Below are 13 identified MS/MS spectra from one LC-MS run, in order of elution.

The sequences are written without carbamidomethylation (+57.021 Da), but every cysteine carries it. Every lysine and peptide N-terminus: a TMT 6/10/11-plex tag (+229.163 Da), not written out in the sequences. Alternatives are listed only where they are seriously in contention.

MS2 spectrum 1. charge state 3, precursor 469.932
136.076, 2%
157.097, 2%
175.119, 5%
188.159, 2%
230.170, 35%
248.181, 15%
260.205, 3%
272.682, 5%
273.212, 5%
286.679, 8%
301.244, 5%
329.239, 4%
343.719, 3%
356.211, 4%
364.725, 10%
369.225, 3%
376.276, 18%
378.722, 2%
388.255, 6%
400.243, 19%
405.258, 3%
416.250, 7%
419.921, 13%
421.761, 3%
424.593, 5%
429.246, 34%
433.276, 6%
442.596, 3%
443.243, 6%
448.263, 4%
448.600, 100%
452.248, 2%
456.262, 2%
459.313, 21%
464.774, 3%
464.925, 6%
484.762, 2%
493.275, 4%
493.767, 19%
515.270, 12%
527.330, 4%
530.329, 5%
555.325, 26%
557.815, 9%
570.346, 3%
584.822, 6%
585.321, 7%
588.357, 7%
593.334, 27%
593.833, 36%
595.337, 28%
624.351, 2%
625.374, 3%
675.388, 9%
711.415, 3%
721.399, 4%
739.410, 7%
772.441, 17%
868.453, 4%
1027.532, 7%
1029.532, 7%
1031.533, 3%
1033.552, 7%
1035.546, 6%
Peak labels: 376.276 y1 +K | 416.250 b1 +W | 286.679 b2++ +R | 378.722 b4++ +PS | 443.243 b5++ +E | 459.313 y2-CH4SO | 588.357 y3-CH4SO | 675.388 y4-CH4SO | 772.441 y5-CH4SO | 555.325 b2-NH3 | 739.410 b4-NH3 | 868.453 b5-NH3 | 388.255 a1 | 448.600 precursor-CH4SO+++ | 230.170 whole tag
Proposed peptide: WRPSEM(ox)K
Estimated confidence: good, 90%
Mods: oxidation on M6
Residues the ladder does not order: P3-S4

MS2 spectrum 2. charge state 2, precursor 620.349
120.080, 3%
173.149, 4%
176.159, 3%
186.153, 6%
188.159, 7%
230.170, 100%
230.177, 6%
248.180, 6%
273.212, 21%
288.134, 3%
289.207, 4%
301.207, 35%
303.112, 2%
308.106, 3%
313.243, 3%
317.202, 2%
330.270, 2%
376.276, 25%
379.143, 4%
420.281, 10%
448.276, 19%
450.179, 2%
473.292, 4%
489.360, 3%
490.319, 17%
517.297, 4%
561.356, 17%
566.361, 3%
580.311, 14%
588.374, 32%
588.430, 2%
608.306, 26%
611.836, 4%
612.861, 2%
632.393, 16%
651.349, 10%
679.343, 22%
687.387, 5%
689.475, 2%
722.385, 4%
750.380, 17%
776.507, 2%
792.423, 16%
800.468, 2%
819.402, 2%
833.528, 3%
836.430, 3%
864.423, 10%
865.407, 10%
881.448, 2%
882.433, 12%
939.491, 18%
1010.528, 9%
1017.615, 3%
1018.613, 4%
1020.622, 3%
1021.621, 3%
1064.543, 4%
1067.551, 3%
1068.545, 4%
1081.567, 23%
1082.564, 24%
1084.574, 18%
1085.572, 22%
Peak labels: 376.276 y1 +K | 490.319 y2 +N | 561.356 y3 +A | 632.393 y4 +A | 792.423 y5 +C | 939.491 y6 +F | 301.207 b1 +A | 448.276 b2 +F | 608.306 b3 +C | 679.343 b4 +A | 750.380 b5 +A | 864.423 b6 +N | 473.292 y2-NH3 | 273.212 a1 | 420.281 a2 | 580.311 a3 | 651.349 a4 | 722.385 a5 | 836.430 a6 | 611.836 precursor-NH3++ | 303.112 int. CAA | 308.106 int. FC | 379.143 int. FCA | 450.179 int. FCAA | 120.080 Imm-F | 230.170 whole tag
Proposed peptide: AFCAANK
Estimated confidence: firm, 99%
Mods: only the fixed ones
Residues the ladder does not order: none

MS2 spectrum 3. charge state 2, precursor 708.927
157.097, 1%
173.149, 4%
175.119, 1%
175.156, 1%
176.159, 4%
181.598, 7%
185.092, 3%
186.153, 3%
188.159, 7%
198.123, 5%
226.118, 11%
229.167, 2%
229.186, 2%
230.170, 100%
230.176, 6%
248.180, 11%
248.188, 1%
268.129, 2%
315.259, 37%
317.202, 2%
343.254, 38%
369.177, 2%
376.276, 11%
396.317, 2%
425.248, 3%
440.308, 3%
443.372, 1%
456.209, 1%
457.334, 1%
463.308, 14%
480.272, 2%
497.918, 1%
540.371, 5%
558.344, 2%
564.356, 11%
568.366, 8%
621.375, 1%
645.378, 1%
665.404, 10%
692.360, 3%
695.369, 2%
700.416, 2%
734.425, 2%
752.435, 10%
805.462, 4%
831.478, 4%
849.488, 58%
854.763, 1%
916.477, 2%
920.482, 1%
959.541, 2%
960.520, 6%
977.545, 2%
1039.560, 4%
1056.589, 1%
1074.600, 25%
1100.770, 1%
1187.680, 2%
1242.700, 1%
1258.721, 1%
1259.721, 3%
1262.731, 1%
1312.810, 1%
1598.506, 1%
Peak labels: 376.276 y1 +K | 463.308 y2 +S | 564.356 y3 +T | 665.404 y4 +T | 849.488 y6 +PS | 425.248 y6++ | 977.545 y7 +Q | 1074.600 y8 +P | 343.254 b1 +L | 440.308 b2 +P | 568.366 b3 +Q | 734.425 y5-H2O | 831.478 y6-H2O | 959.541 y7-H2O | 960.520 y7-NH3 | 480.272 y7-H2O++ | 1056.589 y8-H2O | 315.259 a1 | 540.371 a3 | 700.416 precursor-NH3++ | 157.097 int. PS-CO | 185.092 int. PS | 198.123 int. PQ-CO | 226.118 int. PQ | 230.170 whole tag
Proposed peptide: LPQPSTTSK
Estimated confidence: firm, 99%
Mods: only the fixed ones
Protein: Zinc finger C2HC domain-containing protein 1A (Zc2hc1a, A0A8I6AU51)
Position in protein: 251-259
Organism: Rattus norvegicus
Residues the ladder does not order: P4-S5

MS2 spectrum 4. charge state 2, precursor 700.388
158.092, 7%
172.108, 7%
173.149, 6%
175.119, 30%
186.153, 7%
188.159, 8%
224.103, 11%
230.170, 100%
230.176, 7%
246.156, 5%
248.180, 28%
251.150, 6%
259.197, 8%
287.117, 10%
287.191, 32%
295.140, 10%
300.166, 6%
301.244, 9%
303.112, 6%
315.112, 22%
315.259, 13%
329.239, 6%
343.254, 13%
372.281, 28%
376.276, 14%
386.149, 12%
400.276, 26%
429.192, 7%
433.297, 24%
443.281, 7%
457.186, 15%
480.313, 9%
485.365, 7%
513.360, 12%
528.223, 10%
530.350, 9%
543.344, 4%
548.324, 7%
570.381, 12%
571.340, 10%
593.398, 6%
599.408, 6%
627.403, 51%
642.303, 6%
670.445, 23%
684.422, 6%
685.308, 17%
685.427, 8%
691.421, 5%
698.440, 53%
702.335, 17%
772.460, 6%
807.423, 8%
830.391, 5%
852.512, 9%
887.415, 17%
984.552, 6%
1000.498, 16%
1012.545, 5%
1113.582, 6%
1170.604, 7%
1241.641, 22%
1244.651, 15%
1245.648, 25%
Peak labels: 175.119 y1 +R | 246.156 y2 +A | 702.335 y7 | 830.391 y9 +GA | 887.415 y10 +G | 1000.498 y11 +L | 1113.582 y12 +L | 287.191 b1 +G | 400.276 b2 +L | 513.360 b3 +L | 570.381 b4 +G | 627.403 b5 +G | 698.440 b6 +A | 852.512 b8 +PG | 1012.545 b9 +C | 158.092 y1-NH3 | 300.166 y3-NH3 | 685.308 y7-NH3 | 259.197 a1 | 372.281 a2 | 485.365 a3 | 599.408 a5 | 670.445 a6 | 984.552 a9 | 303.112 int. CAA | 315.112 int. PGC | 386.149 int. APGC | 457.186 int. PGCAA | 528.223 int. PGCAAA | 230.170 whole tag
Proposed peptide: GLLGGAPGCAAAR
Estimated confidence: firm, 99%
Mods: only the fixed ones
Protein: Dendrin (Ddn, P50617)
Position in protein: 292-304
Organism: Rattus norvegicus
Residues the ladder does not order: P7-G8

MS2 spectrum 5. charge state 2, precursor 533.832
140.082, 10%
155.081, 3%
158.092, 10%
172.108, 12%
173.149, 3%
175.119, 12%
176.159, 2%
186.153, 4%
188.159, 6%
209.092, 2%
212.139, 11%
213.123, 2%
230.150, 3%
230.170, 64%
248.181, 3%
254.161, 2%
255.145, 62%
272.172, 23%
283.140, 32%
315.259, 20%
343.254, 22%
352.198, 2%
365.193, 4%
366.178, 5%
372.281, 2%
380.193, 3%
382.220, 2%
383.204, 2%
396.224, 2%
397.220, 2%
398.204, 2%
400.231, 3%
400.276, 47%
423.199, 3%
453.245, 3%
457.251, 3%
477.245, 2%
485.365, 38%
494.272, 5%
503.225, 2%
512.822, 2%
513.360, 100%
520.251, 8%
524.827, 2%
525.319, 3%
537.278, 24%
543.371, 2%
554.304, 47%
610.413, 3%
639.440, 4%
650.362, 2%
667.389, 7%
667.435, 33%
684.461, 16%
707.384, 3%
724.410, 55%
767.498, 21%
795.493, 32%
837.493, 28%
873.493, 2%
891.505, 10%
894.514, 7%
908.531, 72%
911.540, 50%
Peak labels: 175.119 y1 +R | 272.172 y2 +P | 400.231 y3 +Q | 457.251 y4 +G | 554.304 y5 +P | 667.389 y6 +L | 724.410 y7 +G | 343.254 b1 +L | 400.276 b2 +G | 513.360 b3 +L | 610.413 b4 +P | 667.435 b5 +G | 795.493 b6 +Q | 158.092 y1-NH3 | 254.161 y2-H2O | 255.145 y2-NH3 | 382.220 y3-H2O | 383.204 y3-NH3 | 537.278 y5-NH3 | 650.362 y6-NH3 | 707.384 y7-NH3 | 315.259 a1 | 372.281 a2 | 485.365 a3 | 639.440 a5 | 767.498 a6 | 524.827 precursor-H2O++ | 525.319 precursor-NH3++ | 155.081 int. PG | 283.140 int. PGQ | 380.193 int. PGQP | 396.224 int. LPGQ | 230.170 whole tag
Proposed peptide: LGLPGQPR
Estimated confidence: firm, 99%
Mods: only the fixed ones
Protein: Mitochondrial amidoxime reducing component 2 (Mtarc2, O88994)
Position in protein: 12-19
Organism: Rattus norvegicus
Residues the ladder does not order: none

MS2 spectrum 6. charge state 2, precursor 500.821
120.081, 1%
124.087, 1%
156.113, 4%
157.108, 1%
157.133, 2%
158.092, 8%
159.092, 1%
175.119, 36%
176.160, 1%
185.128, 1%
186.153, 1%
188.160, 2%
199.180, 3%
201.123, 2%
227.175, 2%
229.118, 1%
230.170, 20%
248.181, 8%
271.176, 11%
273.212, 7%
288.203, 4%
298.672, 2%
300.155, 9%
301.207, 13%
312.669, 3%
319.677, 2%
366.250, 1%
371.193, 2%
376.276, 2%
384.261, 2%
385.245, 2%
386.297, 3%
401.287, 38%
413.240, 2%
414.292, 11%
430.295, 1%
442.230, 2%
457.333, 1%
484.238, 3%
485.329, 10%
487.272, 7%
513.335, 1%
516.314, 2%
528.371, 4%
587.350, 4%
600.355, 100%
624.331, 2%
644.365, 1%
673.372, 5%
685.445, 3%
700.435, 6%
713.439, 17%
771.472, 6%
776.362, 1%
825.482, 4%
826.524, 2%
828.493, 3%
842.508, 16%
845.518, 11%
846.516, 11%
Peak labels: 175.119 y1 +R | 288.203 y2 +L | 401.287 y3 +I | 516.314 y4 +D | 587.350 y5 +A | 700.435 y6 +L | 301.207 b1 +A | 414.292 b2 +L | 485.329 b3 +A | 600.355 b4 +D | 713.439 b5 +I | 826.524 b6 +L | 157.108 y1-H2O | 158.092 y1-NH3 | 271.176 y2-NH3 | 384.261 y3-NH3 | 273.212 a1 | 386.297 a2 | 457.333 a3 | 685.445 a5 | 157.133 int. LA-CO | 185.128 int. LA | 199.180 int. IL-CO | 201.123 int. DI-CO | 227.175 int. IL | 229.118 int. DI | 300.155 int. LAD | 413.240 int. LADI | 230.170 whole tag
Proposed peptide: ALADILR
Estimated confidence: firm, 99%
Mods: only the fixed ones
Residues the ladder does not order: none

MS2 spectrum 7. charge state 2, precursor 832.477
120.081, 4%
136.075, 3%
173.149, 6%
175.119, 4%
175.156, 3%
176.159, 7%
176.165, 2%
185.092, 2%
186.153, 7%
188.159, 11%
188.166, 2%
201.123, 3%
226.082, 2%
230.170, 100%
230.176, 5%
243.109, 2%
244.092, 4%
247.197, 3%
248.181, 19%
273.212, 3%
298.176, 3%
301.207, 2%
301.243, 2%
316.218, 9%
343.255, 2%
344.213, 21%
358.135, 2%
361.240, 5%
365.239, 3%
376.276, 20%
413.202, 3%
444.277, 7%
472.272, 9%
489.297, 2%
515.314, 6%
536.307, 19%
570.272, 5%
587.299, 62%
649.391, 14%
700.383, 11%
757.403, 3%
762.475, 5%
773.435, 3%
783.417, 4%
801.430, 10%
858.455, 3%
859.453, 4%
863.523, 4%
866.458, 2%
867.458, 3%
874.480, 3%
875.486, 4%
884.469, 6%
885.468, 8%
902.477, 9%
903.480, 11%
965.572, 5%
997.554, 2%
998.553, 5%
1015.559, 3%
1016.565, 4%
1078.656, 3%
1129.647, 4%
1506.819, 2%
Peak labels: 376.276 y1 +K | 536.307 y2 +C | 649.391 y3 +L | 762.475 y4 +I | 863.523 y5 +T | 344.213 b1 +N | 472.272 b2 +Q | 587.299 b3 +D | 700.383 b4 +L | 801.430 b5 +T | 902.477 b6 +T | 1015.559 b7 +I | 570.272 b3-NH3 | 783.417 b5-H2O | 884.469 b6-H2O | 997.554 b7-H2O | 316.218 a1 | 444.277 a2 | 773.435 a5 | 874.480 a6 | 244.092 int. QD | 230.170 whole tag
Proposed peptide: NQDLTTILCK
Estimated confidence: firm, 99%
Mods: only the fixed ones
Residues the ladder does not order: none

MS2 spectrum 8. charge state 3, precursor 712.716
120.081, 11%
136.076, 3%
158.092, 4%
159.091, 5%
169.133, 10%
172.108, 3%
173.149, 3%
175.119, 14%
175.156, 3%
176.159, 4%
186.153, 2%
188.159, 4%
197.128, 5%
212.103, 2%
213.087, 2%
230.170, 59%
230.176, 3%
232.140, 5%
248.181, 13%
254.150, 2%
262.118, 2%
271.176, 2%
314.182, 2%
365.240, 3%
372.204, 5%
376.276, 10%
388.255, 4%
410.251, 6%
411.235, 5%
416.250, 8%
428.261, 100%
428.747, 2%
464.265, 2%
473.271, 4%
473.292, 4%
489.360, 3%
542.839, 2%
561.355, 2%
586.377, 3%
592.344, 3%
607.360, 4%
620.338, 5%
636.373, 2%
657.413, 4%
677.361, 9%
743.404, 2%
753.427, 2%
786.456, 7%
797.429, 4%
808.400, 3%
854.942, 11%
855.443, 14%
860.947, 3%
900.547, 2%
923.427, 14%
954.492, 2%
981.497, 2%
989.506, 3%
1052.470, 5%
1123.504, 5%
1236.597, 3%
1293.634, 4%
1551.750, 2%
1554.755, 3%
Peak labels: 175.119 y1 +R | 232.140 y2 +G | 428.261 y4 +PV | 900.547 y6 +KD | 542.839 y8++ +AL | 607.360 y9++ +E | 860.947 y14++ | 416.250 b1 +W | 473.271 b2 +G | 620.338 b3 +F | 677.361 b4 +G | 808.400 b5 +M | 923.427 b6 +D | 1052.470 b7 +E | 1123.504 b8 +A | 1236.597 b9 +L | 797.429 b10++ +K | 854.942 b11++ +D | 158.092 y1-NH3 | 314.182 y3-NH3 | 410.251 y4-H2O | 411.235 y4-NH3 | 388.255 a1 | 592.344 a3 | 169.133 int. PV-CO | 197.128 int. PV | 213.087 int. DP | 254.150 int. PVG | 262.118 int. GFG | 473.292 int. KD | 586.377 int. LKD | 657.413 int. ALKD | 120.081 Imm-F | 159.091 Imm-W | 230.170 whole tag | 855.443 b11++ iso1
Proposed peptide: WGFGMDEALKDPVGR
Estimated confidence: firm, 99%
Mods: only the fixed ones
Protein: Regulator of G-protein signaling 7 (Rgs7, P49803)
Position in protein: 330-344
Organism: Rattus norvegicus
Residues the ladder does not order: P12-V13

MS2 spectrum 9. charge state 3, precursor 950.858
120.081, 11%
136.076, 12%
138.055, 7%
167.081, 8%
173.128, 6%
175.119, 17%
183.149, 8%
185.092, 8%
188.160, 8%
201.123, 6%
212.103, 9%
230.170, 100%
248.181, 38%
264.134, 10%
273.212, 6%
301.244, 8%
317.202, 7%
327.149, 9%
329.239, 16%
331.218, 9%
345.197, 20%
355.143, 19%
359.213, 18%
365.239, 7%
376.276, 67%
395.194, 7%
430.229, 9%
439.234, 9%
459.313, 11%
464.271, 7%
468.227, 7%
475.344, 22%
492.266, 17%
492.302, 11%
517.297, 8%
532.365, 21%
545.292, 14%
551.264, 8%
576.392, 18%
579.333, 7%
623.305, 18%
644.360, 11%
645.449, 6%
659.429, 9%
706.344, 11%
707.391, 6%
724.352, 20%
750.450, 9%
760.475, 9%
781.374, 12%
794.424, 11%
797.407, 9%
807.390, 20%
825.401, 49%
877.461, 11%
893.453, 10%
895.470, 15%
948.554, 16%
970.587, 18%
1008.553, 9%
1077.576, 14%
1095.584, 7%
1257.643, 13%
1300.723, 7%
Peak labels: 376.276 y1 +K | 475.344 y2 +V | 532.365 y3 +G | 645.449 y4 +L | 970.587 y7 +PNN | 329.239 b1 +V | 492.302 b2 +Y | 579.333 b3 +S | 707.391 b4 +Q | 794.424 b5 +S | 895.470 b6 +T | 1008.553 b7 +L | 1095.584 b8 +S | 877.461 b6-H2O | 1077.576 b8-H2O | 301.244 a1 | 430.229 int. QSTL | 136.076 Imm-Y | 230.170 whole tag
Proposed peptide: VYSQSTLSLSTVANEAPNNLGVK
Estimated confidence: firm, 99%
Mods: only the fixed ones
Protein: Calmodulin regulated spectrin-associated protein family, member 3 (Camsap3, A0A8I6AHT4)
Position in protein: 1076-1098
Organism: Rattus norvegicus
Residues the ladder does not order: L9-A16, P17-N19

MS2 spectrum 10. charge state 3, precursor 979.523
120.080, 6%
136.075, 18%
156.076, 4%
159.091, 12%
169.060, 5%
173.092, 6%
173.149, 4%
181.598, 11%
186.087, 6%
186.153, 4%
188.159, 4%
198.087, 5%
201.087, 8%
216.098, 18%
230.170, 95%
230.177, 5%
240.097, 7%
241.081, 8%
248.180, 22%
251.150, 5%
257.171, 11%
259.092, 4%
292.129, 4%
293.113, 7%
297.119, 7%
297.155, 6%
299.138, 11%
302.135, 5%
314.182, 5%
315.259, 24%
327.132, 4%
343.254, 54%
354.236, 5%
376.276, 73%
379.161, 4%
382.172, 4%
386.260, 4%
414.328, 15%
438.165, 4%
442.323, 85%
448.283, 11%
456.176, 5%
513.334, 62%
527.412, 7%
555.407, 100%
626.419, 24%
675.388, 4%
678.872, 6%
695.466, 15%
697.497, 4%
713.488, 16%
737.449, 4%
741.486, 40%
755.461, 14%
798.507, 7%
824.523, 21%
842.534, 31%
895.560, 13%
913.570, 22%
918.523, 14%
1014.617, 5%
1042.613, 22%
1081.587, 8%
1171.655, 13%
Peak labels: 376.276 y1 +K | 513.334 y2 +H | 257.171 y2++ | 626.419 y3 +L | 755.461 y4 +E | 918.523 y5 +Y | 1081.587 y6 +Y | 343.254 b1 +L | 442.323 b2 +V | 555.407 b3 +L | 741.486 b4 +W | 842.534 b5 +T | 913.570 b6 +A | 1042.613 b7 +E | 1171.655 b8 +E | 737.449 y4-H2O | 824.523 b5-H2O | 895.560 b6-H2O | 315.259 a1 | 414.328 a2 | 527.412 a3 | 713.488 a4 | 1014.617 a7 | 173.092 int. TA | 186.087 int. QG | 198.087 int. SQ-H2O | 201.087 int. AE | 216.098 int. SQ | 241.081 int. EE-H2O | 251.150 int. LH | 259.092 int. EE | 292.129 int. QY | 293.113 int. YE | 299.138 int. YY-CO | 302.135 int. TAE | 327.132 int. YY | 379.161 int. SQY | 438.165 int. YYE-H2O | 456.176 int. YYE | 136.075 Imm-Y | 159.091 Imm-W | 230.170 whole tag
Proposed peptide: LVLWTAEEQGGVGASQYYELHK
Estimated confidence: firm, 99%
Mods: only the fixed ones
Protein: Carboxypeptidase Q (Cpq, Q6IRK9)
Position in protein: 330-351
Organism: Rattus norvegicus
Residues the ladder does not order: Q9-Q16

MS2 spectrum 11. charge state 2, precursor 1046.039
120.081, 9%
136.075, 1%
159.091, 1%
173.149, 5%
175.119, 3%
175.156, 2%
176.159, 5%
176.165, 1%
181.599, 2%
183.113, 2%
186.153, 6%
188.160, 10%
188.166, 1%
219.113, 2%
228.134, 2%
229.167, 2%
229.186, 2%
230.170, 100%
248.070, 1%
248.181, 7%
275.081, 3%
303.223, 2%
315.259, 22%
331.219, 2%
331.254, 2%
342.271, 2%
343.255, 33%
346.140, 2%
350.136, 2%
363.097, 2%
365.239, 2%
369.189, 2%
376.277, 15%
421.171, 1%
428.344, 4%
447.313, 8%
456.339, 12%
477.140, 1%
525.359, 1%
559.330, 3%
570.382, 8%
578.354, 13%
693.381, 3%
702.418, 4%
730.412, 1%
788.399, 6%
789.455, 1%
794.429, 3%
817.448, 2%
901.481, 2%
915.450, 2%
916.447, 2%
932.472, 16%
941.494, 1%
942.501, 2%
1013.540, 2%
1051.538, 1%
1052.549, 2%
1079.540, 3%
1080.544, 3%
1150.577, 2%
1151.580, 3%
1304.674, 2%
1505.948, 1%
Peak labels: 376.277 y1 +K | 447.313 y2 +A | 578.354 y3 +M | 693.381 y4 +D | 794.429 y5 +T | 941.494 y6 +F | 343.255 b1 +L | 456.339 b2 +L | 570.382 b3 +N | 730.412 b4 +C | 817.448 b5 +S | 932.472 b6 +D | 1079.540 b7 +F | 1150.577 b8 +A | 915.450 b6-NH3 | 315.259 a1 | 428.344 a2 | 702.418 a4 | 789.455 a5 | 219.113 int. FA | 228.134 int. LN | 248.070 int. CS | 275.081 int. NC | 350.136 int. SDF | 363.097 int. CSD | 421.171 int. SDFA | 477.140 int. NCSD | 120.081 Imm-F | 230.170 whole tag | 916.447 b6-NH3 iso1 | 1080.544 b7 iso1
Proposed peptide: LLNCSDFAFTDMAK
Estimated confidence: firm, 99%
Mods: only the fixed ones
Protein: Vacuolar protein sorting-associated protein 33B (Vps33b, Q63616)
Position in protein: 543-556
Organism: Rattus norvegicus
Residues the ladder does not order: none

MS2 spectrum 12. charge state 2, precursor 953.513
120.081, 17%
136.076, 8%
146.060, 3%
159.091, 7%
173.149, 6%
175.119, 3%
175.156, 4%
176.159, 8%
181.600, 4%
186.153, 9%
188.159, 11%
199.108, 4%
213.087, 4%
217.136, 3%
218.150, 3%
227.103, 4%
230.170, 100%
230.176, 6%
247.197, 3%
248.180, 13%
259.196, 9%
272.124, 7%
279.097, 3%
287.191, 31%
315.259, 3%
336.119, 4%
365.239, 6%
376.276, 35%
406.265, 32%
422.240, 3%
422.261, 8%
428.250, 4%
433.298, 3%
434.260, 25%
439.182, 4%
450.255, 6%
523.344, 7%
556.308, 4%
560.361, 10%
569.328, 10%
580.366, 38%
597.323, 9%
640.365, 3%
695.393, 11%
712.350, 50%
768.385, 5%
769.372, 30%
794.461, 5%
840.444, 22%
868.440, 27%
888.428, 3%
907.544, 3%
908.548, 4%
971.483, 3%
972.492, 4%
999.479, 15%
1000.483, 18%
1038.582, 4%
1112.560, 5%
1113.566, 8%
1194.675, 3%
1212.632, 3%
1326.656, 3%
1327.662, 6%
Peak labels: 376.276 y1 +K | 523.344 y2 +F | 580.366 y3 +G | 695.393 y4 +D | 794.461 y5 +V | 907.544 y6 +L | 1038.582 y7 +M | 569.328 y8++ +V | 1194.675 y9 +G | 287.191 b1 +G | 434.260 b2 +F | 597.323 b3 +Y | 712.350 b4 +D | 769.372 b5 +G | 868.440 b6 +V | 999.479 b7 +M | 1112.560 b8 +L | 1326.656 b10 +VD | 259.196 a1 | 406.265 a2 | 840.444 a6 | 971.483 a7 | 272.124 int. DGV | 279.097 int. YD | 336.119 int. YDG | 120.081 Imm-F | 136.076 Imm-Y | 230.170 whole tag | 1000.483 b7 iso1
Proposed peptide: GFYDGVMLVDGFK
Estimated confidence: firm, 99%
Mods: only the fixed ones
Protein: Leucine--tRNA ligase, cytoplasmic (Lars1, Q5PPJ6)
Position in protein: 473-485
Organism: Rattus norvegicus
Residues the ladder does not order: none

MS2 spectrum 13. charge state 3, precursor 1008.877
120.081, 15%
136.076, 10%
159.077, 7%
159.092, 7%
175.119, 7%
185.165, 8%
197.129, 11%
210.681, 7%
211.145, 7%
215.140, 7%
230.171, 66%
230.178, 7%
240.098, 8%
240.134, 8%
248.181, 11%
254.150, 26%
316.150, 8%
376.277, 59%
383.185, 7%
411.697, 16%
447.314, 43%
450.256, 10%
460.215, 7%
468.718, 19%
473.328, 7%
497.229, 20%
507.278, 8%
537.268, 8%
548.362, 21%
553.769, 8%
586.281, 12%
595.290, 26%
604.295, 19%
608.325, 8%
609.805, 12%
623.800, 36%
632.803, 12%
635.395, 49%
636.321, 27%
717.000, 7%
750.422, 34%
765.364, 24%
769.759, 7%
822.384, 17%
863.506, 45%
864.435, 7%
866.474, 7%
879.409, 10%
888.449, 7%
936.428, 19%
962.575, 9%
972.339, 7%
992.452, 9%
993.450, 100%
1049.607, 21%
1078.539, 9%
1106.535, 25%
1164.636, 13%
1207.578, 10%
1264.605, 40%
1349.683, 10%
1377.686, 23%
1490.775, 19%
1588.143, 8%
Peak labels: 376.277 y1 +K | 447.314 y2 +A | 548.362 y3 +T | 635.395 y4 +S | 750.422 y5 +D | 863.506 y6 +L | 962.575 y7 +V | 1049.607 y8 +S | 1164.636 y9 +D | 450.256 b2 +GY | 507.278 b3 +G | 636.321 b4 +E | 765.364 b5 +E | 822.384 b6 +G | 879.409 b7 +G | 936.428 b8 +G | 993.450 b9 +G | 1106.535 b10 +L | 1207.578 b11 +T | 1264.605 b12 +G | 1377.686 b13 +L | 1490.775 b14 +L | 608.325 a4 | 1078.539 a10 | 159.077 int. TG | 197.129 int. LT-H2O | 215.140 int. LT | 316.150 int. LDS | 136.076 Imm-Y | 230.171 whole tag
Proposed peptide: GYGEEGGGGLTGLLVGTLDSVLDSTAK
Estimated confidence: firm, 99%
Mods: only the fixed ones
Protein: TBC1 domain family member 8B (Tbc1d8b, A0A0G2K9M5)
Position in protein: 33-59
Organism: Rattus norvegicus
Residues the ladder does not order: G1-Y2, V15-L18

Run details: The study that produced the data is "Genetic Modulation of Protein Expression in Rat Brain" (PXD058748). Origin (species): Rattus norvegicus. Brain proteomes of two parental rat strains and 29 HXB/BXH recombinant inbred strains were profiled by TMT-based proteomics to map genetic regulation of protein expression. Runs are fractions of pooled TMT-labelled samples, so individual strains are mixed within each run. Sample conditions: material: whole brain. Enzyme: trypsin. MS2 spectra: HCD, acquired on Orbitrap Fusion.